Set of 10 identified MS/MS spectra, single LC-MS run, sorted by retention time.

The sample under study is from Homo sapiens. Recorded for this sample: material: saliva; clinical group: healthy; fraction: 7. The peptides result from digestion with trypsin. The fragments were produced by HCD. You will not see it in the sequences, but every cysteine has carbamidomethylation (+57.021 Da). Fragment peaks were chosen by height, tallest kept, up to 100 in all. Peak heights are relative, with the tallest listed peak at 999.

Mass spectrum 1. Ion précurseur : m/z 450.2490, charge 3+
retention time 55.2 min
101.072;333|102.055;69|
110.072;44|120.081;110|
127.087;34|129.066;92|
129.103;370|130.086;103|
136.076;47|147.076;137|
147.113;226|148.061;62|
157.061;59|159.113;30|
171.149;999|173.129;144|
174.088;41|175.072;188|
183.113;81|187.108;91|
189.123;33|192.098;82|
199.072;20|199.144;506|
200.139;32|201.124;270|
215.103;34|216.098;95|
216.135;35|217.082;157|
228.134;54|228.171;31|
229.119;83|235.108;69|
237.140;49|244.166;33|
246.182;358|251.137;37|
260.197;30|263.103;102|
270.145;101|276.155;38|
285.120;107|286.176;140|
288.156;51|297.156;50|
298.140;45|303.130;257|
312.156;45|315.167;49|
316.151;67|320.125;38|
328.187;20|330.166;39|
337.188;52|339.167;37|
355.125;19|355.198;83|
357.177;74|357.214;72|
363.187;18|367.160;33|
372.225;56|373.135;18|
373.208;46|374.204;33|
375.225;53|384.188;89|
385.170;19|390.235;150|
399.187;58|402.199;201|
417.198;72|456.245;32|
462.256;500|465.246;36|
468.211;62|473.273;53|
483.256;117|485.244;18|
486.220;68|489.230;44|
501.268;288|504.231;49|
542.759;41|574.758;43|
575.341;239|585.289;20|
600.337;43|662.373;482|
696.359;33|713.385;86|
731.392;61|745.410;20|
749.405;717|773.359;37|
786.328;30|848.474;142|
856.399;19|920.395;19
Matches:
1) VVSSQVSSISEVK - secure
Precursor mass error: +0.5 ppm
Intensity explained: 79%
Bonds covered: 11 of 12
From protein: Keratin, type I cytoskeletal 24 (KRT24, Q2M2I5)
Ion assignments: 101.072 = immonium Q, 102.055 = immonium E, 129.103 = y1-H2O+, 130.086 = y1-NH3+, 147.076 = internal-SS-CO, 147.113 = y1+, 157.061 = internal-SS-H2O, 159.113 = internal-VS-CO, 171.149 = a2+, 173.129 = internal-SI-CO, 175.072 = internal-SS, 183.113 = internal-SI-H2O, 187.108 = internal-VS, 199.072 = internal-SE-H2O, 199.144 = b2+, 200.139 = internal-QV-CO, 201.124 = internal-SI, 216.098 = internal-SQ, 217.082 = internal-SE, 228.134 = internal-QV, 228.171 = y2-H2O+, 229.119 = internal-EV, 246.182 = y2+, 270.145 = internal-SSI-H2O, 285.120 = internal-SSQ-H2O, 286.176 = b3+, 288.156 = internal-SSI, 297.156 = internal-SQV-H2O, 298.140 = internal-SEV-H2O, 303.130 = internal-SSQ, 312.156 = internal-ISE-H2O, 315.167 = internal-SQV, 316.151 = internal-SEV, 330.166 = internal-ISE, 355.198 = b4-H2O+, 357.214 = y3-H2O+, 373.208 = b4+, 375.225 = y3+, 402.199 = internal-VSSQ, 417.198 = internal-SISE, 462.256 = y4+, 473.273 = a5+, 483.256 = b5-H2O+, 501.268 = b5+, 575.341 = y5+, 600.337 = b6+, 662.373 = y6+, 731.392 = y7-H2O+, 749.405 = y7+, 848.474 = y8+

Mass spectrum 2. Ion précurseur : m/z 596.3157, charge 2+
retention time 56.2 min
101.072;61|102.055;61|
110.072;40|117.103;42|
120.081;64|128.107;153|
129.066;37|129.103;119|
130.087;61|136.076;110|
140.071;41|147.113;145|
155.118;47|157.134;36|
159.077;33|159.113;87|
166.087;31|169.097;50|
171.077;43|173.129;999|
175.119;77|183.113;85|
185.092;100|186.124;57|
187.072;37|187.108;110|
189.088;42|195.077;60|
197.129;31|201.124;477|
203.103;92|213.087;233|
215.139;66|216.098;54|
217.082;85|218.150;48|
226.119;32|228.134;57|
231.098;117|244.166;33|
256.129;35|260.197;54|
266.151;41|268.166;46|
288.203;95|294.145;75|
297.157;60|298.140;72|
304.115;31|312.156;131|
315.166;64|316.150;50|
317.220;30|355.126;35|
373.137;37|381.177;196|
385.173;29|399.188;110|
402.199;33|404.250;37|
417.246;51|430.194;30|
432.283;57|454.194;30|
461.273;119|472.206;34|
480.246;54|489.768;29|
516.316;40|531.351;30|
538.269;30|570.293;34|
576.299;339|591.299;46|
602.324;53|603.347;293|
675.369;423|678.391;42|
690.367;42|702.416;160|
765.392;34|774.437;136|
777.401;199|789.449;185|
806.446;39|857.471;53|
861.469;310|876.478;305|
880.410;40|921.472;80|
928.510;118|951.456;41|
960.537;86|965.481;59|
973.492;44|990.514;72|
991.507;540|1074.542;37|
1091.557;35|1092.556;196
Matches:
1) VTDSSVSVQ(deam)LR - secure
Precursor mass error: +2.2 ppm
Intensity explained: 38%
Bonds covered: 10 of 10
From protein: F-box only protein 50 (NCCRP1, Q6ZVX7)
Ion assignments: 173.129 = a2+, 175.119 = y1+, 183.113 = b2-H2O+, 201.124 = b2+, 288.203 = y2+, 298.140 = b3-H2O+, 304.115 = internal-TDS, 316.150 = b3+, 385.173 = b4-H2O+, 417.246 = y3+, 472.206 = b5-H2O+, 516.316 = y4+, 538.269 = y10-NH3++, 603.347 = y5+, 702.416 = y6+, 789.449 = y7+, 876.478 = y8+, 973.492 = y9-H2O+, 991.507 = y9+, 1074.542 = y10-H2O+, 1092.556 = y10+

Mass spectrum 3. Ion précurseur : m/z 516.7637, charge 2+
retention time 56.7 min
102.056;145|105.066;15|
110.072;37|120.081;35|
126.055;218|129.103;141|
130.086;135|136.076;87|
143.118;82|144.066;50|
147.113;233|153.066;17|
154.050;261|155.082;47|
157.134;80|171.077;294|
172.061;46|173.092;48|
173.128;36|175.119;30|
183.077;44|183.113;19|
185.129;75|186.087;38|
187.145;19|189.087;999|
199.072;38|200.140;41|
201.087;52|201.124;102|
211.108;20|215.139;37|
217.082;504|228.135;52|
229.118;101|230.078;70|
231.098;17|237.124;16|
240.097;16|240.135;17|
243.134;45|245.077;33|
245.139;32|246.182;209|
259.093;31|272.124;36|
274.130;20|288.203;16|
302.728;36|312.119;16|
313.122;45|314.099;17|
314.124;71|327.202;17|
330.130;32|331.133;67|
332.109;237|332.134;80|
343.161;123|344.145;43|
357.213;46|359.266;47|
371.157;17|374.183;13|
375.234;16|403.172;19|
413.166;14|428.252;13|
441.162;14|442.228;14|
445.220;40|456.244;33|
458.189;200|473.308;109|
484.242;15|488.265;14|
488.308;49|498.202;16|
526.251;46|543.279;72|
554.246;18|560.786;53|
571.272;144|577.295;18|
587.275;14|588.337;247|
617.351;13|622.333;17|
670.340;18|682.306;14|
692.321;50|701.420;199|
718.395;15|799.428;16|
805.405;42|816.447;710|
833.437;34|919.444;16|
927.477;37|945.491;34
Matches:
1) SQ(deam)DLDNIVK - secure
Precursor mass error: -0.6 ppm
Intensity explained: 59%
Bonds covered: 8 of 8
From protein: Sciellin (SCEL, O95171)
Ion assignments: 129.103 = y1-H2O+, 130.086 = y1-NH3+, 147.113 = y1+, 189.087 = a2+, 199.072 = b2-H2O+, 200.140 = internal-NI-CO, 201.124 = internal-DL-CO, 217.082 = b2+, 228.135 = internal-NI, 229.118 = internal-DL, 230.078 = internal-DN, 245.077 = internal-Q(deam)D, 246.182 = y2+, 314.099 = b3-H2O+, 327.202 = internal-NIV, 332.109 = b3+, 343.161 = internal-LDN, 344.145 = internal-DLD, 359.266 = y3+, 442.228 = internal-DNIV, 456.244 = internal-LDNI, 458.189 = internal-DLDN, 473.308 = y4+, 588.337 = y5+, 701.420 = y6+, 799.428 = y7-NH3+, 816.447 = y7+, 927.477 = y8-H2O+, 945.491 = y8+

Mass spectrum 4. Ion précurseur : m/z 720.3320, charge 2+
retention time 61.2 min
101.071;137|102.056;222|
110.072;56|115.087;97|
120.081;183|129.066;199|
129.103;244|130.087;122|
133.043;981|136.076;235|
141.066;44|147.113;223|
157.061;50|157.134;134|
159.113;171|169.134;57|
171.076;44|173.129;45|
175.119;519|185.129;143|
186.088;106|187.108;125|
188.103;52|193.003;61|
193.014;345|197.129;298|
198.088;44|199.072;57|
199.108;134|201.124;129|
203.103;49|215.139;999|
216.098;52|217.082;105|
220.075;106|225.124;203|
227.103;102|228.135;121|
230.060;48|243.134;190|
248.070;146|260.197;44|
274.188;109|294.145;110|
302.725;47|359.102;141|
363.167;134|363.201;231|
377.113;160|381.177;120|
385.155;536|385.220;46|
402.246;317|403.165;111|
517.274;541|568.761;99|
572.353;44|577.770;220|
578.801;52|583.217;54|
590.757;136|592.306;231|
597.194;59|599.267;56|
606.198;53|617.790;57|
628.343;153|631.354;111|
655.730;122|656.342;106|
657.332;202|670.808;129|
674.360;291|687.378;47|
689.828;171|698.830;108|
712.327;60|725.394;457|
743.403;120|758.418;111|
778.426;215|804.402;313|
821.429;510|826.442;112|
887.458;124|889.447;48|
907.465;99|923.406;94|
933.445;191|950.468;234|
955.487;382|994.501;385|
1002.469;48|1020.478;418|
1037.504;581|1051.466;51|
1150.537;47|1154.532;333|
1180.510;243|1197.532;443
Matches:
1) EICSEFR(cit)DQVR - secure
Precursor mass error: -1.1 ppm
Intensity explained: 53%
Bonds covered: 9 of 10
From protein: Serine protease inhibitor Kazal-type 5 (SPINK5, Q9NQ38)
Ion assignments: 101.071 = immonium Q, 102.056 = a1+, 120.081 = immonium F, 133.043 = immonium C(cam), 175.119 = y1+, 199.072 = internal-SE-H2O, 215.139 = a2+, 217.082 = internal-SE, 220.075 = internal-CS-CO, 225.124 = b2-H2O+, 228.135 = internal-QV, 230.060 = internal-CS-H2O, 243.134 = b2+, 248.070 = internal-CS, 274.188 = y2+, 359.102 = internal-CSE-H2O, 377.113 = internal-CSE, 385.155 = b3-H2O+, 385.220 = y3-NH3+, 402.246 = y3+, 403.165 = b3+, 517.274 = y4+, 590.757 = y9-NH3++, 599.267 = y9++, 656.342 = y5-H2O+, 657.332 = y5-NH3+, 674.360 = y5+, 804.402 = y6-NH3+, 821.429 = y6+, 933.445 = y7-NH3+, 950.468 = y7+, 1020.478 = y8-NH3+, 1037.504 = y8+, 1180.510 = y9-NH3+, 1197.532 = y9+

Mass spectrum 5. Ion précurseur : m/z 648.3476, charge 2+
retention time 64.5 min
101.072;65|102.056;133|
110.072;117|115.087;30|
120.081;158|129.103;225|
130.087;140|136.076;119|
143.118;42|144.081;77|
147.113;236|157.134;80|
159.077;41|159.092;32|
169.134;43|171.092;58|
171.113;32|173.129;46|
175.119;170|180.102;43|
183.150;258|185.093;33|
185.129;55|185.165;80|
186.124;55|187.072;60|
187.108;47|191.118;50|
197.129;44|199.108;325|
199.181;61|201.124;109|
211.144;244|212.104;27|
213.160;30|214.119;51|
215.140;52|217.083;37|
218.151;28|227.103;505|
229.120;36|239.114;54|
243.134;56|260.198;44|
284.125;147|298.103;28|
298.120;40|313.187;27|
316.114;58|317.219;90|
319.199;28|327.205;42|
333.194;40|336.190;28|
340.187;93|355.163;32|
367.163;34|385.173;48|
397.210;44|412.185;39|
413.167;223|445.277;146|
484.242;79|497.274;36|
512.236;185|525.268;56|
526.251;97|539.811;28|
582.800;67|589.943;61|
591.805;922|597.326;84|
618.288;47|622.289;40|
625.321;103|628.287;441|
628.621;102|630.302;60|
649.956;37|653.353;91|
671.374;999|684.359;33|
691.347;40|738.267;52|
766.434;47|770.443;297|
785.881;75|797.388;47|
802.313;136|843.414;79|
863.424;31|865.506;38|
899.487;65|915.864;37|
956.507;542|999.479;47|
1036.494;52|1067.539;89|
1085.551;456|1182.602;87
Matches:
1) LPEGQ(deam)VPEGAGLK - secure
Precursor mass error: +2.9 ppm
Intensity explained: 67%
Bonds covered: 10 of 12
From protein: Protein AHNAK2 (AHNAK2, Q8IVF2)
Ion assignments: 102.056 = immonium E, 129.103 = y1-H2O+, 130.087 = y1-NH3+, 143.118 = internal-GL-CO, 147.113 = y1+, 159.077 = internal-EG-CO, 169.134 = internal-VP-CO, 171.113 = internal-GL, 183.150 = a2+, 187.072 = internal-EG, 197.129 = internal-VP, 199.108 = internal-PE-CO, 201.124 = internal-Q(deam)V-CO, 211.144 = b2+, 227.103 = internal-PE, 229.120 = internal-Q(deam)V, 260.198 = y2+, 284.125 = internal-PEG, 298.103 = internal-EGQ(deam)-H2O, 316.114 = internal-EGQ(deam), 317.219 = y3+, 336.190 = y7++, 340.187 = b3+, 355.163 = internal-PEGA, 397.210 = b4+, 412.185 = internal-PEGAG, 413.167 = internal-PEGQ(deam), 445.277 = y5+, 512.236 = internal-PEGQ(deam)V, 525.268 = internal-PEGAGL, 526.251 = b5+, 582.800 = y12-H2O++, 591.805 = y12++, 597.326 = a6+, 625.321 = b6+, 671.374 = y7+, 770.443 = y8+, 899.487 = y9+, 956.507 = y10+, 1036.494 = b11+, 1067.539 = y11-H2O+, 1085.551 = y11+, 1182.602 = y12+

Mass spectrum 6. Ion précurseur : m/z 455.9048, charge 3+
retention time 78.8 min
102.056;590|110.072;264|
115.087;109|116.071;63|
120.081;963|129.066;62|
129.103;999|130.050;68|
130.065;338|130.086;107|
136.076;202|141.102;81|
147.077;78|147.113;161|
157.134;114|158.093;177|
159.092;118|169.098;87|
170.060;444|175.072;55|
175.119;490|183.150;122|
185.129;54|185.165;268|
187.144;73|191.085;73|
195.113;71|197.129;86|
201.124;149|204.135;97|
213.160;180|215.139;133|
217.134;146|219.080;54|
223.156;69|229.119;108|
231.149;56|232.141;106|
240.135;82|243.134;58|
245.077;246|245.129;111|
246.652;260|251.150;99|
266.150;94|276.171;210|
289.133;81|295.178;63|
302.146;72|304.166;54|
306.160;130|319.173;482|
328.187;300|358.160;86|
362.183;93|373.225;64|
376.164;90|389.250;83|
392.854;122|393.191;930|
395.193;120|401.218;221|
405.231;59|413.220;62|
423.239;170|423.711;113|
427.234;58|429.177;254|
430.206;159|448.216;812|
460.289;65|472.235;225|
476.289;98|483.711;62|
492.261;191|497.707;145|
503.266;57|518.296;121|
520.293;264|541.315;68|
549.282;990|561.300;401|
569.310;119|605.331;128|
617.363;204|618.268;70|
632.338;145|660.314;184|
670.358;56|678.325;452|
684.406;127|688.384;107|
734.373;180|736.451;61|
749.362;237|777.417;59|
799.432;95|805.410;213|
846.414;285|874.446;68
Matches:
1) FKFPPAEGVSMR - secure
Precursor mass error: +1.1 ppm
Intensity explained: 40%
Bonds covered: 10 of 11
From protein: Transmembrane protease serine 11B (TMPRSS11B, Q86T26)
Ion assignments: 102.056 = immonium E, 120.081 = immonium F, 158.093 = y1-NH3+, 175.119 = y1+, 266.150 = internal-PPA, 276.171 = b2+, 289.133 = y2-NH3+, 306.160 = y2+, 373.225 = internal-KFP, 376.164 = y3-NH3+, 393.191 = y3+, 395.193 = internal-PPAE, 405.231 = b3-H2O+, 413.220 = internal-FPPA, 423.239 = b3+, 423.711 = y8++, 472.235 = y9++, 492.261 = y4+, 503.266 = b4-NH3+, 520.293 = b4+, 549.282 = y5+, 660.314 = y6-H2O+, 678.325 = y6+, 688.384 = b6+, 749.362 = y7+, 846.414 = y8+, 874.446 = b8+

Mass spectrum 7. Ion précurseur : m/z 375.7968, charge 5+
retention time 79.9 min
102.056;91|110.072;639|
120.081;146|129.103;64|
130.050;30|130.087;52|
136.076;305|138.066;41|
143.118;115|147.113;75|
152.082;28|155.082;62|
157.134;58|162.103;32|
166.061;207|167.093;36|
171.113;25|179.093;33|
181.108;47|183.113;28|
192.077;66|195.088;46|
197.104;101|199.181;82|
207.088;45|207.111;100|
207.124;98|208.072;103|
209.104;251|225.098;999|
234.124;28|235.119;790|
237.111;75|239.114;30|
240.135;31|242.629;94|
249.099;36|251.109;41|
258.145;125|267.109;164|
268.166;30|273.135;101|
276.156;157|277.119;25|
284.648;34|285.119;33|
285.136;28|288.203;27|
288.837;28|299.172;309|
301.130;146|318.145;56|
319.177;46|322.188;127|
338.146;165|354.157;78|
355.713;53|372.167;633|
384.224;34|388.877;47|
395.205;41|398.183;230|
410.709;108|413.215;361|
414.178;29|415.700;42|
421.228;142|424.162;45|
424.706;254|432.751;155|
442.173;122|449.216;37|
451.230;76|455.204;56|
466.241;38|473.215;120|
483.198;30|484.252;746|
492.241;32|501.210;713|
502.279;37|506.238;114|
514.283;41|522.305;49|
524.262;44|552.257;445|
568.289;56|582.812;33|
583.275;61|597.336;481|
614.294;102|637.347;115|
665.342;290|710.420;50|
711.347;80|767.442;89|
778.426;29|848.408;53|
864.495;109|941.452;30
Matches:
1) SHFELPHYPGLLAHQ(deam)K - secure
Precursor mass error: +0.1 ppm
Intensity explained: 86%
Bonds covered: 14 of 15
From protein: Mucin-7 (MUC7, Q8TAX7)
Ion assignments: 102.056 = immonium E, 110.072 = immonium H, 120.081 = immonium F, 129.103 = y1-H2O+, 130.087 = y1-NH3+, 136.076 = immonium Y, 143.118 = internal-GL-CO, 147.113 = y1+, 155.082 = internal-PG, 171.113 = internal-GL, 181.108 = internal-AH-CO, 197.104 = a2+, 207.088 = b2-H2O+, 207.111 = y3++, 207.124 = internal-PH-CO, 209.104 = internal-AH, 225.098 = b2+, 235.119 = internal-PH, 239.114 = internal-HQ(deam)-CO, 242.629 = y4++, 251.109 = b4++, 258.145 = y2-H2O+, 267.109 = internal-HQ(deam), 268.166 = internal-PGL, 273.135 = internal-HY-CO, 276.156 = y2+, 277.119 = internal-FE, 285.136 = internal-HF, 288.837 = y8+++, 299.172 = y5++, 301.130 = internal-HY, 318.145 = internal-YPG, 322.188 = internal-LAH, 338.146 = internal-AHQ(deam), 354.157 = b3-H2O+, 355.713 = y6++, 372.167 = b3+, 384.224 = y7++, 388.877 = y10+++, 395.205 = y3-H2O+, 398.183 = internal-PHY, 413.215 = y3+, 414.178 = internal-HFE, 415.700 = b7-H2O++, 421.228 = y11+++, 424.706 = b7++, 432.751 = y8++, 451.230 = internal-LAHQ(deam), 455.204 = internal-HYPG, 466.241 = y4-H2O+, 473.215 = a4+, 483.198 = b4-H2O+, 484.252 = y4+, 501.210 = b4+, 506.238 = b8++, 514.283 = y9++, 552.257 = internal-PHYPG, 582.812 = y10++, 583.275 = b10++, 597.336 = y5+, 614.294 = b5+, 665.342 = internal-PHYPGL, 710.420 = y6+, 711.347 = b6+, 767.442 = y7+, 848.408 = b7+, 864.495 = y8+

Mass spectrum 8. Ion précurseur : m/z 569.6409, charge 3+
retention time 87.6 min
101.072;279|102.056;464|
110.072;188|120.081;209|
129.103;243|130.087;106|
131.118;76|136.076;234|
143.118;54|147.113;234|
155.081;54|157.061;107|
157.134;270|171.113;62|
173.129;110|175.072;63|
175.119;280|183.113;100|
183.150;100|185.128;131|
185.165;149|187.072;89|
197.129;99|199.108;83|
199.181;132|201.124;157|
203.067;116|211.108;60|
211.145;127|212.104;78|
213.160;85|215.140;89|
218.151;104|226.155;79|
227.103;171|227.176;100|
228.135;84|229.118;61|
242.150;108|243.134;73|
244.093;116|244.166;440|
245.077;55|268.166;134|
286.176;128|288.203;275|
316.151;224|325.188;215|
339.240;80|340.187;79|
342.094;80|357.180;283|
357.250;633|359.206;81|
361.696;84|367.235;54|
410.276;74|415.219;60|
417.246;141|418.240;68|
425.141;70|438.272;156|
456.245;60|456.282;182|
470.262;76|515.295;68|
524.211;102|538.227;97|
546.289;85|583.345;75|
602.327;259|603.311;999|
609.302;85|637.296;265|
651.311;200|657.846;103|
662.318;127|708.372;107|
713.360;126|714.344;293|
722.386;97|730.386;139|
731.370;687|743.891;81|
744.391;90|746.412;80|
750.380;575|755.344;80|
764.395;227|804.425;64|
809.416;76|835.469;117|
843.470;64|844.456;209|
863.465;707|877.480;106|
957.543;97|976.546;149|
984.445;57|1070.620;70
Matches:
1) VGDDHLLLLQGEQ(deam)LR - secure
Precursor mass error: +0.6 ppm
Intensity explained: 43%
Bonds covered: 11 of 14
From protein: Kallikrein-10 (KLK10, O43240)
Ion assignments: 101.072 = immonium Q, 102.056 = immonium E, 110.072 = immonium H, 129.103 = a2+, 175.119 = y1+, 288.203 = y2+, 357.180 = y6-H2O++, 417.246 = y3+, 425.141 = internal-GDDH, 524.211 = b5+, 546.289 = y4+, 603.311 = y5+, 609.302 = a6+, 637.296 = b6+, 713.360 = y6-H2O+, 714.344 = y6-NH3+, 722.386 = a7+, 731.370 = y6+, 750.380 = b7+, 804.425 = y14++, 835.469 = a8+, 844.456 = y7+, 863.465 = b8+, 957.543 = y8+, 976.546 = b9+, 1070.620 = y9+

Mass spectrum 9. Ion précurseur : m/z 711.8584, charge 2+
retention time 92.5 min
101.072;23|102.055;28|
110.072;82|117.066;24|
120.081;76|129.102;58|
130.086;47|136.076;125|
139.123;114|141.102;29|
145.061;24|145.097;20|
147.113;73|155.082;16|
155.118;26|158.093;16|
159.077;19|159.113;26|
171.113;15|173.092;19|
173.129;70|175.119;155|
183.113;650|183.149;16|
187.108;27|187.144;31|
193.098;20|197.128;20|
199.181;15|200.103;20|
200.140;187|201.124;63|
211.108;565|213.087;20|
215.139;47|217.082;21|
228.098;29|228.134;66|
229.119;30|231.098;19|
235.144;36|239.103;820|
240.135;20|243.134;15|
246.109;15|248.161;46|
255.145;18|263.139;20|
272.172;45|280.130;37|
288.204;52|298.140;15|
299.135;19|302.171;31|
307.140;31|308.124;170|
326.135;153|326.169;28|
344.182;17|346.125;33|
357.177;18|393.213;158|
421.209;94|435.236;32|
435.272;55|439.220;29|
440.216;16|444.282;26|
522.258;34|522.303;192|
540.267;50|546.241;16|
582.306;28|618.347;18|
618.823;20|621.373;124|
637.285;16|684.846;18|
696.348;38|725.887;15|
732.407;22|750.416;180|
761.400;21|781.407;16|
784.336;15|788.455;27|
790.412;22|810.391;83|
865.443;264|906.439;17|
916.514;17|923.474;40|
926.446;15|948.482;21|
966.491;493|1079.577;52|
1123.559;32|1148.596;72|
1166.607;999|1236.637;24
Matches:
1) (ac)-VDSLTDEVSFLR - secure
Precursor mass error: -1.1 ppm
Intensity explained: 62%
Bonds covered: 10 of 11
From protein: Keratin, type II cytoskeletal 2 oral (KRT76, Q01546)
Ion assignments: 102.055 = immonium E, 120.081 = immonium F, 158.093 = y1-NH3+, 159.113 = internal-VS-CO, 173.129 = internal-SL-CO, 175.119 = y1+, 183.113 = internal-SL-H2O, 187.108 = internal-VS, 187.144 = internal-LT-CO, 197.128 = internal-LT-H2O, 201.124 = internal-SL, 215.139 = internal-LT, 217.082 = internal-TD, 229.119 = a2+, 239.103 = b2-H2O+, 288.204 = y2+, 302.171 = internal-SLT, 326.135 = b3-H2O+, 346.125 = internal-TDE, 435.272 = y3+, 439.220 = b4-H2O+, 522.303 = y4+, 540.267 = b5-H2O+, 621.373 = y5+, 732.407 = y6-H2O+, 750.416 = y6+, 784.336 = b7-H2O+, 865.443 = y7+, 948.482 = y8-H2O+, 966.491 = y8+, 1079.577 = y9+, 1148.596 = y10-H2O+, 1166.607 = y10+

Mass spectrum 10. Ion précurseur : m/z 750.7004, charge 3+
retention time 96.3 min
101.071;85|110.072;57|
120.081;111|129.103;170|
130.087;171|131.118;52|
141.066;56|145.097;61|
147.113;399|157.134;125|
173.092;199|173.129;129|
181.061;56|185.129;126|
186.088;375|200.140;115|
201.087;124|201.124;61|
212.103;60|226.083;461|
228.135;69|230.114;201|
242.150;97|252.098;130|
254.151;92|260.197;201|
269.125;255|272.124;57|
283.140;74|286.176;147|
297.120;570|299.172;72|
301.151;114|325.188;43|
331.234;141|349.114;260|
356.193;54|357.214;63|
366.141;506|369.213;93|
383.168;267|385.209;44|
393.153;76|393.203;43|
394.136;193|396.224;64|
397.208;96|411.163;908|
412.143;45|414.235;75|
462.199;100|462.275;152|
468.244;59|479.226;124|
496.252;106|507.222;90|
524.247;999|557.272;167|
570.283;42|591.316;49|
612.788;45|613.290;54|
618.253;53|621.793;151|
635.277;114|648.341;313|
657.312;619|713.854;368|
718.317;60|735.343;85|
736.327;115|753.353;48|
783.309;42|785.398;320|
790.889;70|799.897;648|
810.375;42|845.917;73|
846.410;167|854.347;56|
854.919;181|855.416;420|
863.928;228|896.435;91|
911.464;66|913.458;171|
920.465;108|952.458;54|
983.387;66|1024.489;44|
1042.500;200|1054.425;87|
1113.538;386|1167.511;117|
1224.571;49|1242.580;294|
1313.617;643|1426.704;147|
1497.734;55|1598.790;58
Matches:
1) (pyro)-QNANLQTAIAEAEQHGEMALK - secure
Precursor mass error: +2.1 ppm
Intensity explained: 83%
Bonds covered: 19 of 20
From protein: Keratin, type II cytoskeletal 3 (KRT3, P12035)
Ion assignments: 101.071 = immonium Q, 110.072 = immonium H, 129.103 = y1-H2O+, 130.087 = y1-NH3+, 145.097 = internal-TA-CO, 147.113 = y1+, 157.134 = internal-AI-CO, 173.092 = internal-TA, 185.129 = internal-AI, 186.088 = internal-NA, 200.140 = internal-NL-CO, 201.087 = internal-AE, 212.103 = internal-QT-H2O, 226.083 = b2+, 228.135 = internal-NL, 230.114 = internal-QT, 242.150 = internal-LQ, 260.197 = y2+, 269.125 = a3+, 272.124 = internal-AEA, 283.140 = internal-QTA-H2O, 286.176 = internal-TAI, 297.120 = b3+, 299.172 = internal-ANL, 301.151 = internal-QTA, 331.234 = y3+, 356.193 = internal-NLQ, 357.214 = internal-TAIA, 383.168 = a4+, 385.209 = internal-AIAE, 393.153 = b4-H2O+, 393.203 = y7++, 394.136 = b4-NH3+, 411.163 = b4+, 414.235 = internal-LQTA, 462.275 = y4+, 496.252 = a5+, 507.222 = b5-NH3+, 524.247 = b5+, 557.272 = y10++, 591.316 = y5+, 612.788 = y11-H2O++, 613.290 = y11-H2O++ isotope, 621.793 = y11++, 635.277 = b6-NH3+, 648.341 = y6+, 657.312 = y12++, 713.854 = y13++, 735.343 = b7-H2O+, 736.327 = b7-NH3+, 753.353 = b7+, 785.398 = y7+, 790.889 = y15-H2O++, 799.897 = y15++, 854.919 = y16-H2O++, 855.416 = y16-NH3++, 863.928 = y16++, 896.435 = y8-NH3+, 911.464 = y17-H2O++, 913.458 = y8+, 920.465 = y17++, 1024.489 = y9-H2O+, 1042.500 = y9+, 1113.538 = y10+, 1224.571 = y11-H2O+, 1242.580 = y11+, 1313.617 = y12+, 1426.704 = y13+, 1497.734 = y14+, 1598.790 = y15+